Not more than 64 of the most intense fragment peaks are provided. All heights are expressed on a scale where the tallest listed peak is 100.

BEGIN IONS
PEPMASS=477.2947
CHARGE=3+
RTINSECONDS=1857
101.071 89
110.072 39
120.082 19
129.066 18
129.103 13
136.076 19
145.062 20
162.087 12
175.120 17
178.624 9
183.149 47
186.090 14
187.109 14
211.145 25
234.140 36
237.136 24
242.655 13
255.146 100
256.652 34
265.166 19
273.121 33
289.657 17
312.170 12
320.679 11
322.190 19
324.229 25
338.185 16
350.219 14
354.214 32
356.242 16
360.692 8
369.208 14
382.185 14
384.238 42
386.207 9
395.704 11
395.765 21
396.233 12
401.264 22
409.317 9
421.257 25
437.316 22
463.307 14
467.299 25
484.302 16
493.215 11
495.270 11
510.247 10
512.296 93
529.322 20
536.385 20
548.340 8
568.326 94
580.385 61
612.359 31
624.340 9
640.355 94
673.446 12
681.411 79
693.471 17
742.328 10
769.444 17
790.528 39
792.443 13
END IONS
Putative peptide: GRGLQQPLLLVHV - firm
PTMs: none
Molecular formula: C65H112N20O16
Calculated monoisotopic mass: 1428.8565 Da
Share of listed intensity explained: 55%
Bond coverage: 8 of 12
Protein: CRISPR-associated protein, Csh2 family (SAMN02745219_03416, A0A1M6MEL9)
Residues: 218-230
Measured neutral mass: 1428.862 Da
Cleavage: one end was not made by the enzyme
Labelled peaks:
mz,ion
101.071,Imm-Q
110.072,Imm-H
237.136,y2-H2O
255.146,y2
256.652,b5(2+)
312.170,b6-NH3(2+)
320.679,b6(2+)
324.229,int PLL
350.219,int LVH
354.214,y3
356.242,a4
360.692,b7-NH3(2+)
369.208,b7(2+)
384.238,b4
395.765,y7(2+)
437.316,int PLLL
463.307,int LLVH
467.299,y4
484.302,a5
495.270,b5-NH3
512.296,b5
536.385,int PLLLV
580.385,y5
612.359,a6
640.355,b6
673.446,int PLLLVH
693.471,y6
790.528,y7

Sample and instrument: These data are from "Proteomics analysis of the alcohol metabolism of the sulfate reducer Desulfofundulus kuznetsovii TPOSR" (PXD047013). The analysed material came from Desulfofundulus sp. TPOSR. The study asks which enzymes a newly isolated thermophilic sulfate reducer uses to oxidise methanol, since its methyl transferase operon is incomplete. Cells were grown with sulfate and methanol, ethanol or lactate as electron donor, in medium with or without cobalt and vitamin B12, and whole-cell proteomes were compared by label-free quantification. Recorded for this sample: strain: TPOSR (DSM 110707); genome: GCF_011393055.1; material: cells; treatment: lactate (20 mM) as electron donor; time: mid-exponential phase. Digest: trypsin. Instrument and fragmentation method: Orbitrap Exploris 480, HCD.